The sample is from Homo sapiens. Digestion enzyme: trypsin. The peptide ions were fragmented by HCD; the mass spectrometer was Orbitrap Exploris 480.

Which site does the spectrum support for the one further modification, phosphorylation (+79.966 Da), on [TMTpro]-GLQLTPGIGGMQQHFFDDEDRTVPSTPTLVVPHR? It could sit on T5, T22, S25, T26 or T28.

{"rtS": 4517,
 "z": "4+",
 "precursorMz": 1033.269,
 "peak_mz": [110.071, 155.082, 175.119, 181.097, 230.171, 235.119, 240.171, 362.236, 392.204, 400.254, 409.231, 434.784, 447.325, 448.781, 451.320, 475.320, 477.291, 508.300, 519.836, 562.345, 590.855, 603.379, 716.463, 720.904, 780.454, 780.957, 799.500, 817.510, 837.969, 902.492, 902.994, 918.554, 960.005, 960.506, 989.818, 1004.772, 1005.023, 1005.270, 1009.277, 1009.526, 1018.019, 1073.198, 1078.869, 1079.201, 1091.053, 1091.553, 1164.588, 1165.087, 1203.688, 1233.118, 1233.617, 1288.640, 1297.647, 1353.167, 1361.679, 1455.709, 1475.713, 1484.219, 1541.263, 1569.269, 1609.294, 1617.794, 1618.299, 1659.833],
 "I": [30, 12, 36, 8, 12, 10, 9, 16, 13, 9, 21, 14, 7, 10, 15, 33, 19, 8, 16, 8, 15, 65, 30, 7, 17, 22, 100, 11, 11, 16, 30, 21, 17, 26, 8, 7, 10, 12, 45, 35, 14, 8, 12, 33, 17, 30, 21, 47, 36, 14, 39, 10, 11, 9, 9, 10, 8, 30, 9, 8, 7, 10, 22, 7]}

The site is T5, and the peptide is written [TMTpro]-GLQLT[Phospho]PGIGGMQQHFFDDEDRTVPSTPTLVVPHR. A fit to y(14)(2+) at 780.454, y(17)(2+) at 960.005 and y(20)(2+) at 1164.588 is obtained with T5 and not with T22. The ion evidence from y(14)(2+) at 780.454, y(20)(2+) at 1164.588 and y(11) at 1203.688 matches a modified T5 and not a modification on S25. There is a fit between y(14)(2+) at 780.454, y(20)(2+) at 1164.588 and y(11) at 1203.688 and T5, and none between y(14)(2+) at 780.454, y(20)(2+) at 1164.588 and y(11) at 1203.688 and T26.

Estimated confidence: 99%
Peak assignments: imm. H = 110.071, internal PG = 155.082, y(1) = 175.119, internal PH = 235.119, b(1) = 362.236, y(3)-NH3 = 392.204, y(3) = 409.231, a(2) = 447.325, b(2) = 475.320, y(4) = 508.300, b(3) = 603.379, b(4) = 716.463, y(14)(2+) = 780.454, y(14)(2+) M+1 = 780.957, b(5)-H3PO4 = 799.500, y(15)(2+) = 837.969, y(16)(2+) = 902.492, y(16)(2+) M+1 = 902.994, y(8) = 918.554, y(17)(2+) = 960.005, y(17)(2+) M+1 = 960.506, y(19)(2+) = 1091.053, y(19)(2+) M+1 = 1091.553, y(20)(2+) = 1164.588, y(20)(2+) M+1 = 1165.087, y(11) = 1203.688, y(21)(2+) = 1233.118, y(21)(2+) M+1 = 1233.617, y(22)-NH3(2+) = 1288.640